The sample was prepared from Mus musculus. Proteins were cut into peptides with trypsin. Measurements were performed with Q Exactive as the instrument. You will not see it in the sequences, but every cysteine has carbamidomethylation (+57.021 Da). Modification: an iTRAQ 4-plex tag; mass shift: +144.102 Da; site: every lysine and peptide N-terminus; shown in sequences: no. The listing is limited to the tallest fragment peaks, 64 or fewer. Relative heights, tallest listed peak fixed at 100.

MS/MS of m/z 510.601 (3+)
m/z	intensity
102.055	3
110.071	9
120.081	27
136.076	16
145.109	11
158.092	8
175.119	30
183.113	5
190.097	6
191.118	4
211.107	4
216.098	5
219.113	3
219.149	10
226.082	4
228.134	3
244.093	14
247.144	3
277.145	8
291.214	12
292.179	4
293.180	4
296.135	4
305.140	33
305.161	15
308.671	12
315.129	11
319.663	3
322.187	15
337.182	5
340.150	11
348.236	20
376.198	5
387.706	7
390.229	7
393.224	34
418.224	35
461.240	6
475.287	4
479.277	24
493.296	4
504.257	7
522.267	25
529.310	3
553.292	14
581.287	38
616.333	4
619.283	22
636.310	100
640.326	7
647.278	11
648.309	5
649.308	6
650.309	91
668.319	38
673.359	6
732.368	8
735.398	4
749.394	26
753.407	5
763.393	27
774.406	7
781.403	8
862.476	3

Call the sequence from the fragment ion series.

Precursor record: m/z 510.601 | charge 3+ | neutral mass 1528.781 Da.

Take water plus a proton (19.018) as the start and read the y series from the C-terminus:
y1 175.119: +156.101 = R
y2 322.187: +147.068 = F
y3 393.224: +71.037 = A
y4 522.267: +129.043 = E
y5 636.310: +114.043 = N
y6 749.394: +113.084 = L/I
y7 862.476: +113.082 = L/I
What is left from the last y ion to MH+: 667.31 = residues not identified by this step

b series, N-terminal residue first, counted from a proton (1.007):
b1 305.140: +304.133 = C(+57.02) with the terminal +144.10
b2 418.224: +113.084 = L/I
b3 581.287: +163.063 = Y
b4 668.319: +87.032 = S
b5 781.403: +113.084 = L/I

We match the spectrum to CLYSLINEAFR, calculated mass 1528.783 Da. The steps do not tell L from I, so the letters chosen there are not shown by the ladders.

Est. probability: 99%
Peak labels: y5 (636.310) | b4-H2O (650.309) | b3 (581.287) | b4 (668.319) | b2 (418.224) | y3 (393.224) | b1 (305.140) | y1 (175.119) | F immonium (120.081) | b5-H2O (763.393) | y6 (749.394) | y4 (522.267) | y5-NH3 (619.283) | Y immonium (136.076) | y2-NH3 (305.161) | y2 (322.187) | a3 (553.292) | internal-NE (244.093) | cleaved tag (145.109) | internal-NEA (315.129) | a1 (277.145) | y6-NH3 (732.368) | y1-NH3 (158.092) | b5 (781.403) | y4-H2O (504.257) | a4 (640.326) | a2 (390.229) | y3-NH3 (376.198) | internal-NE-CO (216.098) | a5 (753.407) | internal-AF-CO (191.118) | internal-NE-H2O (226.082) | internal-IN (228.134) | E immonium (102.055) | internal-AF (219.113) | y7 (862.476)